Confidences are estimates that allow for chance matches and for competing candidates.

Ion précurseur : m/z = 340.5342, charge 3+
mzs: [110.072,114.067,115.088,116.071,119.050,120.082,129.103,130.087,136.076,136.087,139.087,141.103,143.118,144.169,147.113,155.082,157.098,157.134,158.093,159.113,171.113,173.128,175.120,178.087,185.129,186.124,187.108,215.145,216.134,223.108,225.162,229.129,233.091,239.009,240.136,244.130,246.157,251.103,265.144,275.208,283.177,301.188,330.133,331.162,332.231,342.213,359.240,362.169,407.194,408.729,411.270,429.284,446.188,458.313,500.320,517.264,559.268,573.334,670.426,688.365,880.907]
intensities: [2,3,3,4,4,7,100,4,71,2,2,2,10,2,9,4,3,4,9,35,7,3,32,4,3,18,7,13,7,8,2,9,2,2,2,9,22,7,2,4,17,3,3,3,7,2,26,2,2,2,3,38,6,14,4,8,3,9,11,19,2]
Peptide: YSVGLAPGKK (high)
Chemical formula: C47H78N12O13; Calculated mass: 1018.5811 Da; Precursor mass error: -0.4 ppm; Bond coverage: 8 of 9
Ion assignments: 129.103 (y_1-H2O+); 136.076 (immonium Y); 429.284 (y_4+); 688.365 (b_7+); 283.177 (PGK internal); 215.145 (y_4++); 670.426 (y_7+); 147.113 (y_1+); 244.130 (SVG internal); 223.108 (a_2+); 251.103 (b_2+); 332.231 (y_3+); 130.087 (y_1-NH3+); 275.208 (y_2+); 500.320 (y_5+); 411.270 (y_4-H2O+); 407.194 (b_4+); 233.091 (b_2-H2O+)

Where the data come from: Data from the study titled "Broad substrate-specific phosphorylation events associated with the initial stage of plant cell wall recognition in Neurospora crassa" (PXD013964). Species of origin: Neurospora crassa. The sample: strain: FGSC 2489; genotype: wild type; medium: Vogel's salts, pre-grown on 2% sucrose; treatment: D-xylose; dose: 2 mM; time: 2 minute. The sample was digested using trypsin. MS used: Q Exactive.